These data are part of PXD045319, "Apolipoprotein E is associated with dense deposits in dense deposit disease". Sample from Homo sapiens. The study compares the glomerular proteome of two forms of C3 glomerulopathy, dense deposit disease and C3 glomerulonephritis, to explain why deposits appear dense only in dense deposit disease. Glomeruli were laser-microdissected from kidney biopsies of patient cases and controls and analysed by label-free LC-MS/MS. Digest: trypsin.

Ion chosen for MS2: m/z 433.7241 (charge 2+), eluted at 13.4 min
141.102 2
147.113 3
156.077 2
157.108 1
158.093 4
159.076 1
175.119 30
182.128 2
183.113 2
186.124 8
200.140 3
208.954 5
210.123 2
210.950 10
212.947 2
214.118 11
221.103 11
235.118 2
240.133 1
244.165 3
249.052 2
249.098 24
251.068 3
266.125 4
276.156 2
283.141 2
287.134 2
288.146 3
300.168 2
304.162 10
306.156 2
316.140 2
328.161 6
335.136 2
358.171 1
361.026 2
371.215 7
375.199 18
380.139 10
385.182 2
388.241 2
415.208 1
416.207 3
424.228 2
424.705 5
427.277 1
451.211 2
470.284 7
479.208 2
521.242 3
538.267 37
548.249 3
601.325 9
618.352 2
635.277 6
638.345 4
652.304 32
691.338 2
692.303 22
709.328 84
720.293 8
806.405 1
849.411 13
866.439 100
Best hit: [Gln->pyro-Glu]-QHMVGRR
Reliability: 0.95
Calculated mass: 865.4341 Da
Error: -0.5 ppm
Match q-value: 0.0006
Source protein: Laminin subunit beta-2 (LAMB2, P55268)
Residues: 545-551
Neutral mass: 865.434 Da
Fragment matches:
141.102 2 ?
147.113 3 ?
156.077 2 ?
157.108 1 y1-H2O
158.093 4 y1-NH3
159.076 1 ?
175.119 30 y1
182.128 2 ?
183.113 2 ?
186.124 8 ?
200.140 3 ?
208.954 5 ?
210.123 2 ?
210.950 10 ?
212.947 2 ?
214.118 11 ?
221.103 11 a2
235.118 2 ?
240.133 1 ?
244.165 3 ?
249.052 2 ?
249.098 24 b2
251.068 3 ?
266.125 4 ?
276.156 2 ?
283.141 2 ?
287.134 2 ?
288.146 3 ?
300.168 2 ?
304.162 10 ?
306.156 2 ?
316.140 2 ?
328.161 6 ?
335.136 2 ?
358.171 1 ?
361.026 2 ?
371.215 7 y3-NH3
375.199 18 ?
380.139 10 b3
385.182 2 ?
388.241 2 y3
415.208 1 ?
416.207 3 ?
424.228 2 ?
424.705 5 ?
427.277 1 ?
451.211 2 a4
470.284 7 y4-NH3
479.208 2 b4
521.242 3 ?
538.267 37 ?
548.249 3 ?
601.325 9 y5-NH3
618.352 2 y5
635.277 6 ?
638.345 4 ?
652.304 32 ?
691.338 2 ?
692.303 22 ?
709.328 84 ?
720.293 8 ?
806.405 1 ?
849.411 13 ?
866.439 100 precursor